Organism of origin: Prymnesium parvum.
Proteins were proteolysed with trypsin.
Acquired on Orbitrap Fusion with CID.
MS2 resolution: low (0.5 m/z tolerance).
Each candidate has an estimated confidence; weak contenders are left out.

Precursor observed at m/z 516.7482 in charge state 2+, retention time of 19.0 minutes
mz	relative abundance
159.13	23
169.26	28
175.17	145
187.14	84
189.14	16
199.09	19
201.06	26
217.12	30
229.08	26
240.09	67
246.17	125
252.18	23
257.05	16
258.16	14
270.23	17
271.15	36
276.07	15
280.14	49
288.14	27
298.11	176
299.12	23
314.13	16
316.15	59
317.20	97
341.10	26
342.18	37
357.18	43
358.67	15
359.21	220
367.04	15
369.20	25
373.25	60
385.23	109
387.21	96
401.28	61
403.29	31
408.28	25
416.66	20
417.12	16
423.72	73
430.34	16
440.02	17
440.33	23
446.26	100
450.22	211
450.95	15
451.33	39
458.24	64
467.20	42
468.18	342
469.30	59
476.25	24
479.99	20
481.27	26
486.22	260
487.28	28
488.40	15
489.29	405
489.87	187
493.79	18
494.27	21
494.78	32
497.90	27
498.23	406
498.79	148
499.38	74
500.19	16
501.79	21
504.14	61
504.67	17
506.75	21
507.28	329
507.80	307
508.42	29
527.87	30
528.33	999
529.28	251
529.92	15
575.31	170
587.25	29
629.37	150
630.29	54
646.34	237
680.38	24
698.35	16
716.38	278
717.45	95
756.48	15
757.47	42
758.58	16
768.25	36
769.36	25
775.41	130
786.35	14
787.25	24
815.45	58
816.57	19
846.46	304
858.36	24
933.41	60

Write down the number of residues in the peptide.
Number of residues: 10.

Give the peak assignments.
- y1, 175.17
- y2, 246.17
- y3, 317.20
- y4, 446.26
- y5, 575.31
- y6, 646.34
- y7, 775.41
- y8, 846.46
- y9, 933.41
- b2, 187.14
- b4, 387.21
- b5, 458.24
- b6, 587.25
- b7, 716.38
- b9, 858.36
- y6-NH3, 629.37
- y7-H2O, 757.47
- b3-H2O, 240.09
- b4-H2O, 369.20
- b5-H2O, 440.33
- a2, 159.13
- a4, 359.21
- precursor-H2O++, 507.28
- y6-NH3 M+1, 630.29
- b7 M+1, 717.45
- y7-H2O M+1, 758.58

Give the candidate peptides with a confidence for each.
1) VSAEAEEAAR	0.99

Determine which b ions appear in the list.
b2, b4, b5, b6, b7 and b9.

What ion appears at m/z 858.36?
m/z 858.36: b9, the first 9 residues (VSAEAEEAA), charge 1+.

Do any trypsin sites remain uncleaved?
None present.

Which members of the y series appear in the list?
y1, y2, y3, y4, y5, y6, y7, y8 and y9.